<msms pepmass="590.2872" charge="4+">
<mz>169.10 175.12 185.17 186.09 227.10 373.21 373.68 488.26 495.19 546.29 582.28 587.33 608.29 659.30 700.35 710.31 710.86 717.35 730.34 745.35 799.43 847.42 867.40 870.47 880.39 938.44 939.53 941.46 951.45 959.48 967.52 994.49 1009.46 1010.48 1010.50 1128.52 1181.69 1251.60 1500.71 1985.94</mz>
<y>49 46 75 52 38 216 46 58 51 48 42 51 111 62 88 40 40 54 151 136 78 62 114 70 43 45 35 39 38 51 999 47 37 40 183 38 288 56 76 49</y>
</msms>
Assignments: 373.21 = y3 +PEK, 659.30 = y6 +GND, 730.34 = y7 +A, 867.40 = y8 +H, 938.44 = y9 +A, 1009.46 = y10 +A, 1500.71 = y15, 608.29 = b6, 745.35 = b7 +H, 959.48 = b9 +LT, 710.86 = b14++, 1985.94 = b20, 169.10 = b2-NH3, 941.46 = b9-H2O, 717.35 = a7
Shortlist:
1) KGMAGYHLTFSGVAAHAGNDPEK (0.90)
Mods: none
Formula: C103H156N30O32S
Precursor neutral mass: 2357.120 Da
Order not fixed by the main ion series: K1-Y6, F10-V13, G18-D20, P21-K23

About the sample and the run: Source organism: Enterobacter cloacae. The digestion used trypsin. Recorded on Q Exactive Plus. Charge deconvolution was applied to those fragments whose charge was readable.